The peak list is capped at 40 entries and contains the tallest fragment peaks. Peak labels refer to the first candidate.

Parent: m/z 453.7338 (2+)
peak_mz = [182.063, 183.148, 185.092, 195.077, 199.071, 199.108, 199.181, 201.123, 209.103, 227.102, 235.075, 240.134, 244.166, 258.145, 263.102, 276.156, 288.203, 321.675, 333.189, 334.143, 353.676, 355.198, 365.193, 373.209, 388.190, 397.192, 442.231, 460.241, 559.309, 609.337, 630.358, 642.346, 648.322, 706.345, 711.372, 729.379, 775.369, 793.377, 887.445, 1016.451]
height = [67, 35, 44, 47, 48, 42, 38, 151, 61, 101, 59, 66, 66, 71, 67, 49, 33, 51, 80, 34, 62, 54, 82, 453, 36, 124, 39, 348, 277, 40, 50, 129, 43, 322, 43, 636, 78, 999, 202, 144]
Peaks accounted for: y(2) (276.156), y(3) (373.209), y(4) (460.241), y(5) (559.309), y(6) (706.345), y(6)^2 (353.676), y(7) (793.377), y(7)^2 (397.192), b(2) (201.123), y(2)-H2O (258.145), y(3)-H2O (355.198), y(4)-H2O (442.231), y(6)-CH4SO (642.346), y(6)-CH4SO^2 (321.675), y(7)-CH4SO (729.379), y(7)-H2O (775.369), y(7)-CH4SO^2 (365.193), y(7)-H2O^2 (388.190), internal-SP (185.092), internal-PE-CO (199.108), internal-PE (227.102), internal-SM(ox) (235.075), internal-SM(ox)V (334.143)
Top candidate: ISM(ox)VSPEK - secure, 99%
PTMs: oxidation on M3
Formula: C38H67N9O14S
Mass error: +0.3 ppm
Share of listed intensity explained: 79%
Cleavages seen: 6 of 7
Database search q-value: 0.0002
From protein: Coatomer subunit gamma (SEC21, P32074)
Position in protein: 332-339

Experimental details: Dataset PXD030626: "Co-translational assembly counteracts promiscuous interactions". The specimen is from Saccharomyces cerevisiae. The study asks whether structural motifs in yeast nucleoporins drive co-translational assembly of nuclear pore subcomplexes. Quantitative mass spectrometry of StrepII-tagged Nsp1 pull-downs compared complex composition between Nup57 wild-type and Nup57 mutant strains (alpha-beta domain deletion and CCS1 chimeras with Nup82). Experimental condition: material: affinity pull-down eluate. The peptides come from proteins digested with trypsin. MS/MS acquired on Orbitrap Fusion Lumos. Charge deconvolution was applied to those fragments whose charge was readable.